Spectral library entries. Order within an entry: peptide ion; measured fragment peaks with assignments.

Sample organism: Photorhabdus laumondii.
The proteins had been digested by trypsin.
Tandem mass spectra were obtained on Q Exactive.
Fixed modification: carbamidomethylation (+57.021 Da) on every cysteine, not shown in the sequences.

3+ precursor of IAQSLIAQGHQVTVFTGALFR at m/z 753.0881
155.0816 21
157.1338 42 [a2]
175.1192 14 [y1]
185.1287 33 [b2]
200.1029 12 [AQ internal]
201.1228 13 [SL internal]
207.1138 10
215.1024 15
235.1442 10
263.1392 11
302.1499 36
313.1872 19 [b3]
378.1660 75
382.2084 15 [b4-H2O]
387.2372 10
400.2203 12 [b4]
415.2334 16
441.2114 15
449.2367 16 [TVFT internal]
470.3329 23
477.2349 23
509.2078 10
513.3039 12 [b5]
563.3306 20 [y5]
651.8574 18
655.3229 9
660.8619 100
664.3784 24 [y6]
688.3793 9 [y12++]
698.4277 22
699.4334 25
716.8914 9 [y13++]
717.3943 10 [y13++ isotope]
718.4114 12
772.4034 10 [y14-NH3++]
805.4413 38
811.4463 50 [y7]
816.4373 41 [y15++]
872.9810 47 [y16++]
881.4161 31
896.5297 66
897.5317 93
906.4915 68
910.5186 19 [y8]
929.5230 19 [y17++]
965.4003 10
968.4460 21
973.0364 56 [y18++]
1011.5629 49 [y9]
1019.5698 36 [b10]
1027.5714 18
1028.5660 69
1037.0686 16 [y19++]
1072.5886 19 [y20++]
1078.4935 15
1081.5344 12
1110.6312 29 [y10]
1127.6398 11
1166.6324 13
1223.6635 22
1238.6887 27 [y11]
1320.7144 18
1432.7723 14 [y13]
1433.7946 10 [y13 isotope]
Estimated confidence: 99%